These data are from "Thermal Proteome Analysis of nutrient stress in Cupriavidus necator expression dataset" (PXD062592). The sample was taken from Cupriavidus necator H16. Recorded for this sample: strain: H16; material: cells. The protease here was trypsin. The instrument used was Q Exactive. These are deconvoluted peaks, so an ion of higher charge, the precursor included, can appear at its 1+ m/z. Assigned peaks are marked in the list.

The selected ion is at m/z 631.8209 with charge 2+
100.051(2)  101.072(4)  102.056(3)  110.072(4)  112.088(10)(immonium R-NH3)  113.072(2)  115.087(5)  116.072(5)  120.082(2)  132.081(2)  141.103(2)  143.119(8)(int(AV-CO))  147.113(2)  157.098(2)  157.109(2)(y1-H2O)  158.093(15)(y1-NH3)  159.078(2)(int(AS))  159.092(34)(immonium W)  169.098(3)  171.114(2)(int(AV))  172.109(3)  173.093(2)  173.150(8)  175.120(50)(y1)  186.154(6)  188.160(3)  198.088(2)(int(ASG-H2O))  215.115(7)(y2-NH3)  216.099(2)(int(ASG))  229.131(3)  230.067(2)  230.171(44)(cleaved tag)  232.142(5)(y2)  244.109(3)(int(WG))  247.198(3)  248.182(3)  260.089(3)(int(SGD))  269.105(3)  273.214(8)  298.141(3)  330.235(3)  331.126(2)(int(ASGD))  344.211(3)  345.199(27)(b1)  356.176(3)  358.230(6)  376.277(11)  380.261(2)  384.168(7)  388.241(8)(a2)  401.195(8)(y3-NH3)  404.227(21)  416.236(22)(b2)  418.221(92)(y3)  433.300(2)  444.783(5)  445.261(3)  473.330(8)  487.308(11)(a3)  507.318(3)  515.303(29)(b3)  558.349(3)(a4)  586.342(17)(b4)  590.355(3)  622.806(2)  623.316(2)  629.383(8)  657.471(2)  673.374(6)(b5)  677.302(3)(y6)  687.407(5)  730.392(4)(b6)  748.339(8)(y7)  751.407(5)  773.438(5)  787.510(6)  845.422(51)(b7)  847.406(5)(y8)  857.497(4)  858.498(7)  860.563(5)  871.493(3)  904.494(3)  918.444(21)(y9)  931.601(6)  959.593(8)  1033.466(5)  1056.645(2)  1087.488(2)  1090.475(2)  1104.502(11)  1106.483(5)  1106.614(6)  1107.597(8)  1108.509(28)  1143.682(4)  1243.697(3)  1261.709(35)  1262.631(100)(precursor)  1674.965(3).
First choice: [TMT6plex]-DAVASGDWGR - 99%
Modifications: a TMT 6/10/11-plex tag on the N-terminus
Calculated monoisotopic mass: 1261.6254 Da
Mass error: +1.5 ppm
Bond coverage: 9 of 9
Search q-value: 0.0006
Stretches of unproven order: none